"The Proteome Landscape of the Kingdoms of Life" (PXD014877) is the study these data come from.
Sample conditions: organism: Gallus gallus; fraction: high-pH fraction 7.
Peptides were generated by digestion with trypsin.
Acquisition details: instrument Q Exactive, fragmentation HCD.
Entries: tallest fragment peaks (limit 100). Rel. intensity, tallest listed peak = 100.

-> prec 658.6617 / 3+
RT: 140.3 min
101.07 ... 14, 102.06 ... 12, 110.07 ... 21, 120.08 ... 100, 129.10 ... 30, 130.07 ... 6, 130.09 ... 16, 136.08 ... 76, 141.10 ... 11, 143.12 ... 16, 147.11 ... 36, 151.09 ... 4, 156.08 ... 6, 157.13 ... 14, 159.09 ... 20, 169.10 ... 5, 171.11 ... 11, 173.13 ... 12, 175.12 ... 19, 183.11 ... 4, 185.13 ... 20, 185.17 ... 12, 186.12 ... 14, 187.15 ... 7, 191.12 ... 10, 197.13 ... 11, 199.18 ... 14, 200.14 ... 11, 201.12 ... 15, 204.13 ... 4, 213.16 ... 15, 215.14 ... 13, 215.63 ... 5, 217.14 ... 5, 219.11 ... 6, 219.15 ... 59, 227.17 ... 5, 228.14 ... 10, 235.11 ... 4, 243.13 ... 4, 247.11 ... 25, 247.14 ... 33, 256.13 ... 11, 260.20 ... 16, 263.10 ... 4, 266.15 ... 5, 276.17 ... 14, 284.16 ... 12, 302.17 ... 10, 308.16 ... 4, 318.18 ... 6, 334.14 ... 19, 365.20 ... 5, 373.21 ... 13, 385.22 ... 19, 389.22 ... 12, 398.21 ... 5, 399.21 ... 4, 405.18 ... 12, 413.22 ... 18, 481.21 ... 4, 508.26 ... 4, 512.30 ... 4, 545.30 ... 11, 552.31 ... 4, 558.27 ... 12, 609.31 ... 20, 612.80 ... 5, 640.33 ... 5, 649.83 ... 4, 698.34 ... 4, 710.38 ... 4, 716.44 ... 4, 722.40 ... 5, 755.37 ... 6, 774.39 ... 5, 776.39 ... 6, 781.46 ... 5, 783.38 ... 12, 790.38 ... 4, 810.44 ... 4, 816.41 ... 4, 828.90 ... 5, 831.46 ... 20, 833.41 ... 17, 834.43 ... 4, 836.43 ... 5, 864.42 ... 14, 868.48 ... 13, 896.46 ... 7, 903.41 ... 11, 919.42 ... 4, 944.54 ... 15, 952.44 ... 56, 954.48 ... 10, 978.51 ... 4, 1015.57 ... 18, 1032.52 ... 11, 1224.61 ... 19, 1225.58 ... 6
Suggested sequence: VFAFDAVSK(cam)PGMDYELK
Conf.: moderate
Lower-ranked matches: none
Precursor neutral mass: 1972.963 Da
Identified fragments: 147.11 -> y1; 260.20 -> y2; 552.31 -> y4; 952.44 -> y8; 1224.61 -> y10; 612.80 -> y10 2+; 755.37 -> y13 2+; 828.90 -> y14 2+; 864.42 -> y15 2+; 247.14 -> b2; 318.18 -> b3; 129.10 -> y1-H2O; 130.09 -> y1-NH3; 219.15 -> a2; 334.14 -> AFD internal; 405.18 -> AFDA internal; 481.21 -> FAFD internal; 102.06 -> imm(E); 120.08 -> imm(F); 136.08 -> imm(Y)